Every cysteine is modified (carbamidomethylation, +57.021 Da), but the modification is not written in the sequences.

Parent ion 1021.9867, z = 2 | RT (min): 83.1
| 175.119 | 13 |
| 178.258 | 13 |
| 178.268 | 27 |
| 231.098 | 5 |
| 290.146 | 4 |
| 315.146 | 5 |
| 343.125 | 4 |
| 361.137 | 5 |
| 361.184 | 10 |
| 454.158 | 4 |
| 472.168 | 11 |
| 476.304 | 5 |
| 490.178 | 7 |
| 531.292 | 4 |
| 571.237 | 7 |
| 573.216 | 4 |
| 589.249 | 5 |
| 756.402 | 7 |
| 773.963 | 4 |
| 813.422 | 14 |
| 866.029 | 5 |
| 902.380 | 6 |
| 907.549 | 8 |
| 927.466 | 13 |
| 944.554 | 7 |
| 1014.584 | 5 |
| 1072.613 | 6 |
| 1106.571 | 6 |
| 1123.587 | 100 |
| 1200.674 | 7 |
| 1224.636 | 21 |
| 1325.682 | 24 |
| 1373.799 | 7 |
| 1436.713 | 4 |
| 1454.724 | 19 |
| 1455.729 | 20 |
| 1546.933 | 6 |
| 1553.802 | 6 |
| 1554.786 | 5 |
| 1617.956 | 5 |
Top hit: GSDTEVETTPVNGPQAVADR
Reliability: 0.99
PTMs: none; Molecular formula: C83H135N25O35; Precursor mass error: +1.8 ppm; Matched intensity: 71%; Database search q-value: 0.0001; From protein: Peptide chain release factor 3 (prfC, Q2KDD3); Protein's organism: Rhizobium etli; Observed mass: 2041.959 Da; Order taken from the database: G1-T4, P10-V11, P14-Q15, A16-V17
Peaks accounted for:
| 175.119 | 13 | y1
| 178.258 | 13 | n/a
| 178.268 | 27 | n/a
| 231.098 | 5 | internal-TE
| 290.146 | 4 | y2
| 315.146 | 5 | n/a
| 343.125 | 4 | b4-H2O
| 361.137 | 5 | b4
| 361.184 | 10 | y3
| 454.158 | 4 | n/a
| 472.168 | 11 | b5-H2O
| 476.304 | 5 | n/a
| 490.178 | 7 | b5
| 531.292 | 4 | y5
| 571.237 | 7 | b6-H2O
| 573.216 | 4 | n/a
| 589.249 | 5 | b6
| 756.402 | 7 | y7
| 773.963 | 4 | n/a
| 813.422 | 14 | y8
| 866.029 | 5 | n/a
| 902.380 | 6 | b9-H2O
| 907.549 | 8 | n/a
| 927.466 | 13 | y9
| 944.554 | 7 | n/a
| 1014.584 | 5 | n/a
| 1072.613 | 6 | n/a
| 1106.571 | 6 | y11-NH3
| 1123.587 | 100 | y11
| 1200.674 | 7 | n/a
| 1224.636 | 21 | y12
| 1325.682 | 24 | y13
| 1373.799 | 7 | n/a
| 1436.713 | 4 | y14-H2O
| 1454.724 | 19 | y14
| 1455.729 | 20 | y14 13C
| 1546.933 | 6 | n/a
| 1553.802 | 6 | y15
| 1554.786 | 5 | n/a
| 1617.956 | 5 | n/a

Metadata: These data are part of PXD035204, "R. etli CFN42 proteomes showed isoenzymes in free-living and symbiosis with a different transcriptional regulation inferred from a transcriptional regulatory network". Sample source (organism): Rhizobium etli CFN 42. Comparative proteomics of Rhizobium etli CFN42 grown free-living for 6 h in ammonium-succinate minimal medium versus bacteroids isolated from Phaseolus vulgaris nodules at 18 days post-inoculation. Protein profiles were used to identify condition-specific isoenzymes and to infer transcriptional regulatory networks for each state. Sample conditions: strain: CFN42; material: free-living cells; setting: free-living culture; time: 6 h growth; medium: minimal medium with ammonium chloride and succinate. Digestion was done with trypsin. Peptides were fragmented with HCD and the spectra were recorded on LTQ.